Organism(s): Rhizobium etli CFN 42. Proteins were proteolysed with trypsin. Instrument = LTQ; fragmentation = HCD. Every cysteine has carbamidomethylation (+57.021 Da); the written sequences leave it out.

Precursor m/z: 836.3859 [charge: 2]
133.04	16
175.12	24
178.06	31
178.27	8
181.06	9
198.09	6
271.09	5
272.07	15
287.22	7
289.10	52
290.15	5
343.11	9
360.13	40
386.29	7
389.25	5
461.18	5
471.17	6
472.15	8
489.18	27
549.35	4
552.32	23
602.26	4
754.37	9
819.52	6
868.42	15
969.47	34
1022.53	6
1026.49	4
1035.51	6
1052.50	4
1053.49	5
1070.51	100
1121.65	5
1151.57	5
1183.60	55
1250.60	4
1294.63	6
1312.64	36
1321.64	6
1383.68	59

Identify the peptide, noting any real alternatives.
  CQAEITTNSDYTIR 0.99

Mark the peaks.
133.04	a1
175.12	y1
271.09	b2-18
272.07	b2-17
289.10	b2
343.11	b3-17
360.13	b3
389.25	y3
461.18	a4
471.17	b4-18
472.15	b4-17
489.18	b4
552.32	y4
602.26	b5
754.37	y6
868.42	y7
969.47	y8
1052.50	y9-18
1053.49	y9-17
1070.51	y9
1183.60	y10
1294.63	y11-18
1312.64	y11
1383.68	y12

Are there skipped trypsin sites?
Zero.

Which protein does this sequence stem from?
Hypothetical conserved protein (RHE_CH01025, Q2KBF1), residues 96 to 109.

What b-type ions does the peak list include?
b2, b3, b4 and b5.

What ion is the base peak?
Identity of m/z 1070.51: y9 - the last 9 residues (TTNSDYTIR), charge 1+.